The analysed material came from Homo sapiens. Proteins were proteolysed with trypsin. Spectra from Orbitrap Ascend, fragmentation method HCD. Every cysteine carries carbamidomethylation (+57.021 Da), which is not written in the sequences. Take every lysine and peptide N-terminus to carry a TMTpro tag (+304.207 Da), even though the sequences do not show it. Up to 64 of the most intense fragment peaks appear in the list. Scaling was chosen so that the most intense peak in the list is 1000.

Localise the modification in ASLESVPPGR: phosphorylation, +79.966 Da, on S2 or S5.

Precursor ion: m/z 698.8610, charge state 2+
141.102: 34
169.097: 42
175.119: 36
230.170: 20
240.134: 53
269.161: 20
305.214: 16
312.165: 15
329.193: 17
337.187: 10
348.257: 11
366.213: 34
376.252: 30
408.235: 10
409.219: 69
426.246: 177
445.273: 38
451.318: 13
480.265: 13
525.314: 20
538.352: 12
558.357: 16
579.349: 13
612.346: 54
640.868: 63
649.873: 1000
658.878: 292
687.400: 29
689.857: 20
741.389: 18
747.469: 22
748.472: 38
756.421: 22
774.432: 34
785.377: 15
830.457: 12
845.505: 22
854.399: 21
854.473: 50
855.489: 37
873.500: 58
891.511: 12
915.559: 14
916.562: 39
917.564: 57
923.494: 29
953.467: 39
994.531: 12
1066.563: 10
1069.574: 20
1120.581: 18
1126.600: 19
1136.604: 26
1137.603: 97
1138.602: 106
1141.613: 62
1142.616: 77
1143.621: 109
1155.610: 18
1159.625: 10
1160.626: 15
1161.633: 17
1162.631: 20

The modification resides on S2; written in full, AS(ph)LESVPPGR. The observation of y6 at 612.346, y7 at 741.389 and y8 at 854.473 is consistent with S2 and inconsistent with S5.

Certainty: near certain
Fragment ions:
- prec-H3PO4++, 649.873
- y4, 426.246
- y4-NH3, 409.219
- b6-H3PO4, 873.500
- y6, 612.346
- y8, 854.473
- b6-H2O, 953.467
- b2-H3PO4, 445.273
- y1, 175.119
- b5-H3PO4, 774.432
- b1, 376.252
- b4-H3PO4, 687.400
- y9-H3PO4, 923.494
- b5-H2O, 854.399
- y5, 525.314
- prec-H2O++, 689.857
- y7, 741.389
- y3, 329.193
- cleaved tag, 305.214
- b3-H3PO4, 558.357
- y3-NH3, 312.165
- b4, 785.377
- a1, 348.257
- y4-H2O, 408.235